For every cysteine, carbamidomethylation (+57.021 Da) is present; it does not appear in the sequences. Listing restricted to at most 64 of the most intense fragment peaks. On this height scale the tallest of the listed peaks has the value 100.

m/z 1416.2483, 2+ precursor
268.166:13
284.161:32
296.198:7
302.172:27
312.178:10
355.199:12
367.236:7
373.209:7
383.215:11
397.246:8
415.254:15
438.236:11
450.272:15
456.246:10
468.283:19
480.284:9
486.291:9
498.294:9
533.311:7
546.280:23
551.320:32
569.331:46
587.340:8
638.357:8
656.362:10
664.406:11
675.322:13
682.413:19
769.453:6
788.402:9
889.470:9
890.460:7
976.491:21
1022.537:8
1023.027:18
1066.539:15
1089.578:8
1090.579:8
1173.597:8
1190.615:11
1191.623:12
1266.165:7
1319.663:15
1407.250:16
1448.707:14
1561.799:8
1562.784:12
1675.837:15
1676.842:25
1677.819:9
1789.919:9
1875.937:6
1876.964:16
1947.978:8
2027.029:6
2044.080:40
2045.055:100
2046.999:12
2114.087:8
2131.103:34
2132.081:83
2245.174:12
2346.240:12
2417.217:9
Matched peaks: 284.161 -> b3-H2O; 302.172 -> b3; 312.178 -> y2; 373.209 -> int. ATIS; 383.215 -> y3; 397.246 -> b4-H2O; 415.254 -> b4; 468.283 -> b5-H2O; 486.291 -> b5; 546.280 -> y4; 569.331 -> b6-H2O; 587.340 -> b6; 675.322 -> y5; 682.413 -> b7-H2O; 769.453 -> b8-H2O; 788.402 -> y6; 889.470 -> y7; 976.491 -> y8; 1023.027 -> y18++; 1066.539 -> y19++; 1089.578 -> y9; 1090.579 -> y9 iso1; 1173.597 -> y21++; 1190.615 -> y10; 1191.623 -> y10 iso1; 1319.663 -> y11; 1407.250 -> precursor-H2O++; 1448.707 -> y12; 1561.799 -> y13; 1676.842 -> y14; 1789.919 -> y15; 1876.964 -> y16; 1947.978 -> y17; 2027.029 -> b20-NH3; 2044.080 -> b20; 2045.055 -> y18; 2132.081 -> y19; 2245.174 -> y20; 2417.217 -> y22
Shortlist:
* TSIIATISPASLN(+0.98)LEETLSTLEYAHR (confidence 70%)
Precursor neutral mass: 2830.482 Da

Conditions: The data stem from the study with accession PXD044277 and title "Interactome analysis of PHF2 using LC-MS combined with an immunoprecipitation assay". The sample analysed here came from Homo sapiens. Sample details: strain: HepG2; material: cells; genotype: overexpression of Flag/SBP-tagged PHF2; extract: anti-Flag affinity pull-down; treatment: bait: Flag/SBP-PHF2. The sample was digested using trypsin. The instrument in this experiment was Q Exactive; ions were fragmented by HCD.